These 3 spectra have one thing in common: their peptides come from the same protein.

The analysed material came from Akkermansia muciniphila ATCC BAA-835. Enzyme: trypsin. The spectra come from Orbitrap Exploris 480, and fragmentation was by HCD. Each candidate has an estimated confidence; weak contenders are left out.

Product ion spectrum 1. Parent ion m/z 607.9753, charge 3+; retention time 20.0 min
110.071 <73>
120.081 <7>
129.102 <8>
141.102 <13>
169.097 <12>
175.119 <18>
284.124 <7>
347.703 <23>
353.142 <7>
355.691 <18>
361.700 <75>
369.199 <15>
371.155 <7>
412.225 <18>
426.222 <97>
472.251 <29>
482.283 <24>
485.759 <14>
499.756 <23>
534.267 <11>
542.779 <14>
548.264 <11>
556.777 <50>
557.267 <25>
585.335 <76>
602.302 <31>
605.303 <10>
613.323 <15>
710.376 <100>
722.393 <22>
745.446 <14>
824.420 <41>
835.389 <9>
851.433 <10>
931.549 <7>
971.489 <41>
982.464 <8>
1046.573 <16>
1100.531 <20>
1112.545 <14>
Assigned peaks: 175.119 (y(1)+ +R), 369.199 (y(3)+ +GH), 482.283 (y(4)+ +L), 613.323 (y(5)+ +M), 710.376 (y(6)+ +P), 355.691 (y(6)++), 824.420 (y(7)+ +N), 971.489 (y(8)+ +F), 1100.531 (y(9)+ +E), 472.251 (b(4)+), 585.335 (b(5)+ +L), 722.393 (b(6)+ +H), 361.700 (b(6)++), 851.433 (b(7)+ +E), 426.222 (b(7)++), 499.756 (b(8)++ +F), 1112.545 (b(9)+ +N), 556.777 (b(9)++), 605.303 (b(10)++ +P), 120.081 (b(2)-NH3++), 548.264 (b(9)-NH3++), 602.302 (prec-NH3+++), 110.071 (imm H)
Peptide call: RVSELHEFNPMLGHR (near certain, 99%)

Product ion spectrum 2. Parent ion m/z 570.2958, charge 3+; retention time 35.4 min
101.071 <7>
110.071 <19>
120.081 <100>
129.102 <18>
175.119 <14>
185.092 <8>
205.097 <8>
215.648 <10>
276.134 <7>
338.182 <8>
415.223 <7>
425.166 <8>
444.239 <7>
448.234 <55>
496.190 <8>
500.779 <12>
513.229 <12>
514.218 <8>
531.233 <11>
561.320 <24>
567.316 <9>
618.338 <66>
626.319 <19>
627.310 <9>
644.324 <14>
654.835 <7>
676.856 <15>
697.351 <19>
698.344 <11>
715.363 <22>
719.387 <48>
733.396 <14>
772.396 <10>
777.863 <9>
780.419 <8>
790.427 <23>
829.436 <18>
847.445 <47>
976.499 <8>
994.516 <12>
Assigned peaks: 175.119 (y(1)+ +R), 448.234 (y(4)+ +GLC), 561.320 (y(5)+ +I), 618.338 (y(6)+ +G), 719.387 (y(7)+ +T), 790.427 (y(8)+ +A), 847.445 (y(9)+ +G), 994.516 (y(10)+ +F), 644.324 (b(6)+), 715.363 (b(7)+ +A), 829.436 (y(9)-H2O+), 415.223 (y(9)-H2O++), 976.499 (y(10)-H2O+), 513.229 (b(5)-H2O+), 514.218 (b(5)-NH3+), 626.319 (b(6)-H2O+), 697.351 (b(7)-H2O+), 101.071 (a(1)+), 205.097 (int FG), 276.134 (int AFG), 120.081 (imm F)
Peptide call: QTETAIAFGATGIGLCR (near certain, 99%)

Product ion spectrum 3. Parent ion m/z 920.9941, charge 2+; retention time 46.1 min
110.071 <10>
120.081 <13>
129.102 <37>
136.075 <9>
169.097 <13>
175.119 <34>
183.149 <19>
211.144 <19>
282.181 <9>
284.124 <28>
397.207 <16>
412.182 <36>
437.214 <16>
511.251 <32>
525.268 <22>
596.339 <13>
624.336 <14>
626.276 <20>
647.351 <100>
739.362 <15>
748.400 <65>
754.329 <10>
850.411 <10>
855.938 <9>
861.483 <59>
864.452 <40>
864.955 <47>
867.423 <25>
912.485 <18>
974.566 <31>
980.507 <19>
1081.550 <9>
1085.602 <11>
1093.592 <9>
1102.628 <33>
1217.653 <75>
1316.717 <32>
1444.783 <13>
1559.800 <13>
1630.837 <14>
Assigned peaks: 175.119 (y(1)+ +R), 437.214 (y(3)+ +FD), 647.351 (y(5)+ +PI), 748.400 (y(6)+ +T), 861.483 (y(7)+ +L), 974.566 (y(8)+ +L), 1102.628 (y(9)+ +Q), 1217.653 (y(10)+ +D), 1316.717 (y(11)+ +V), 1444.783 (y(12)+ +Q), 1559.800 (y(13)+ +D), 1630.837 (y(14)+ +A), 864.452 (y(15)++ +P), 211.144 (b(2)+ +IP), 282.181 (b(3)+ +A), 397.207 (b(4)+ +D), 525.268 (b(5)+ +Q), 624.336 (b(6)+ +V), 739.362 (b(7)+ +D), 867.423 (b(8)+ +Q), 980.507 (b(9)+ +L), 1093.592 (b(10)+ +L), 1085.602 (y(9)-NH3+), 855.938 (y(15)-NH3++), 183.149 (a(2)+), 596.339 (a(6)+), 912.485 (prec-NH3++), 169.097 (int PA), 284.124 (int PAD), 412.182 (int PADQ), 511.251 (int PADQV), 626.276 (int PADQVD), 120.081 (imm F), 864.955 (y(15)++ 13C)
Peptide call: IPADQVDQLLTPIFDR (near certain, 99%)

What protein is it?
Pyruvate, phosphate dikinase (Amuc_1974, B2UNS1).

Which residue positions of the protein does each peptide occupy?
IPADQVDQLLTPIFDR (392-407), QTETAIAFGATGIGLCR (585-601), RVSELHEFNPMLGHR (691-705).

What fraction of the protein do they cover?
Coverage by residue: 48 of 914 (5%).